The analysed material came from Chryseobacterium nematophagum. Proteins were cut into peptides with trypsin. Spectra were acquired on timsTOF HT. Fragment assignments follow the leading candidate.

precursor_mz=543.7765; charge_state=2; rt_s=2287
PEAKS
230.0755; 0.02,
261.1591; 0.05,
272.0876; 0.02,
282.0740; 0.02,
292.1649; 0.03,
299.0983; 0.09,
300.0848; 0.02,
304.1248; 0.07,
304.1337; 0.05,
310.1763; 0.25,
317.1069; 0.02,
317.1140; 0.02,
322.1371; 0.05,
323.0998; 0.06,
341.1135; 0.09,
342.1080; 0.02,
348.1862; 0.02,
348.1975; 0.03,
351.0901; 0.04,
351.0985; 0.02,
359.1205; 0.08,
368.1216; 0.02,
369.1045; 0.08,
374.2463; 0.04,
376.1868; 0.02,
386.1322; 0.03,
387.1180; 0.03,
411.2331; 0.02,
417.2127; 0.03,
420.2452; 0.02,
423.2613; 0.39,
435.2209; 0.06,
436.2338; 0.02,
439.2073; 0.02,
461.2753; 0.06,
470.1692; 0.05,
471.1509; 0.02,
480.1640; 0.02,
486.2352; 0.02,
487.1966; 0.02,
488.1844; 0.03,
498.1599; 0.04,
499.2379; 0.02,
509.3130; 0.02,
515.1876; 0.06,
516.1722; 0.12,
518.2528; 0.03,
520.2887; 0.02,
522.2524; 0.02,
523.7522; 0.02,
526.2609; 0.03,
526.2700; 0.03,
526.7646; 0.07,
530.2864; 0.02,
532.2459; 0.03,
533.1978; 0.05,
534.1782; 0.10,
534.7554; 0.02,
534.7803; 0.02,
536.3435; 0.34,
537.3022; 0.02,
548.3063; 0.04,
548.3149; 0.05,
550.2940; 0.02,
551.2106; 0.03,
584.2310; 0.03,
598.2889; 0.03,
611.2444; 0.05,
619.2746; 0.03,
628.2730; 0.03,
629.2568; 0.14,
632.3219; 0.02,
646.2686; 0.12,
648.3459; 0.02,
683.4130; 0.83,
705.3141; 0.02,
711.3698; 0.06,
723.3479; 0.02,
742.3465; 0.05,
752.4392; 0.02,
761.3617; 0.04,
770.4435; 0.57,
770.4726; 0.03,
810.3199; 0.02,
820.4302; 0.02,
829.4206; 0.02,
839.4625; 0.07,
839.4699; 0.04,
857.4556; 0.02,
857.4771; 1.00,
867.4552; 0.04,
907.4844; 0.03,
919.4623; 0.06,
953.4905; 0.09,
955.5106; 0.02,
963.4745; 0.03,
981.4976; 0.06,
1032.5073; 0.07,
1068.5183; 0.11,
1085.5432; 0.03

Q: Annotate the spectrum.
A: 230.08 -> b2, 261.16 -> int. FI, 292.16 -> y2-H2O, 299.10 -> b3-H2O, 300.08 -> b3-NH3, 310.18 -> y2, 317.11 -> b3, 322.14 -> int. SSF, 374.25 -> int. FIL, 386.13 -> b4-H2O, 387.12 -> b4-NH3, 423.26 -> y3, 435.22 -> int. SSFI, 461.28 -> int. SFIL, 533.20 -> b5-H2O, 534.18 -> b5-NH3, 536.34 -> y4, 551.21 -> b5, 683.41 -> y5, 752.44 -> y6-H2O, 770.44 -> y6, 839.46 -> y7-H2O, 857.48 -> y7

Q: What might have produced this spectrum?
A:
- DNSSFILYK, 99%

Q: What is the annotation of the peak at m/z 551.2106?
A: The peak at m/z 551.2106 belongs to b5, i.e. the first 5 residues (DNSSF), charge 1+.

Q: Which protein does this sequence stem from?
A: T9SS C-terminal target domain-containing protein (D1631_16415, A0A3M7TIM7), residues 151 to 159 (not unique: other genes encoding it, 1).

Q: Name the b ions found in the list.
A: b2, b3 and b5.